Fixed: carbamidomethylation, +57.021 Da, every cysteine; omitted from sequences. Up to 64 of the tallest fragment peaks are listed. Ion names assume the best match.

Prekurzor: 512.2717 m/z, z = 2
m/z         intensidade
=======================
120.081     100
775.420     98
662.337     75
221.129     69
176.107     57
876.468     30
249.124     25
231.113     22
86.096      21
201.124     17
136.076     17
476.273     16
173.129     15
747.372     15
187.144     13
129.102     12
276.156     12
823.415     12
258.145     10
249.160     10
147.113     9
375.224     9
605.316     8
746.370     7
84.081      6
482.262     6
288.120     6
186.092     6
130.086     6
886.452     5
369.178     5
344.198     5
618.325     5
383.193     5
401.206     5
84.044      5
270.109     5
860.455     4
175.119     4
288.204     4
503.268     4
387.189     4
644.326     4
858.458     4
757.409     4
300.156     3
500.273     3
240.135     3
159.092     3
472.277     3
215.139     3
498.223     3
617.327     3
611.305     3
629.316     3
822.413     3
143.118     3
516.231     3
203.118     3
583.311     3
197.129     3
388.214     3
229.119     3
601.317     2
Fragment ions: 147.11: y1, 276.16: y2, 375.22: y3, 476.27: y4, 605.32: y5, 662.34: y6, 775.42: y7, 388.21: y7++, 876.47: y8, 249.12: b2, 129.10: y1-H2O, 130.09: y1-NH3, 258.15: y2-H2O, 644.33: y6-H2O, 757.41: y7-H2O, 858.46: y8-H2O, 231.11: b2-H2O, 344.20: b3-H2O, 221.13: a2, 503.27: parent-H2O++, 173.13: internal TV-CO, 187.14: internal TL-CO, 197.13: internal TL-H2O, 201.12: internal TV, 215.14: internal TL, 229.12: internal VE, 270.11: internal GET-H2O, 288.12: internal GET, 300.16: internal LGE, 387.19: internal GETV, 401.21: internal TLGE, 84.04: E-H2O immonium, 84.08: K-NH3 immonium, 86.10: L/I immonium, 120.08: F immonium
Proposed peptide: FTLGETVEK
Confidence: 99%
PTMs: none
Error: +0.4 ppm
Matched intensity: 75%
Cleavages seen: 8 of 8
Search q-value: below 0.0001
Taxon: Pisum sativum

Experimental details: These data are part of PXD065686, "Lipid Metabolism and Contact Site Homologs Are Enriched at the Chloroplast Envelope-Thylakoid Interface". Sample source (organism): Lathyrus oleraceus. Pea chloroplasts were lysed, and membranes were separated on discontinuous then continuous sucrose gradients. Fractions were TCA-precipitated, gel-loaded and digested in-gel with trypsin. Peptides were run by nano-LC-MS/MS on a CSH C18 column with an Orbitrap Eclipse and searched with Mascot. Sample details: material: chloroplast membrane fraction; extract: sucrose gradient membrane fraction, in-gel tryptic digest. Proteins were digested with trypsin. Note that the instrument was Orbitrap Eclipse.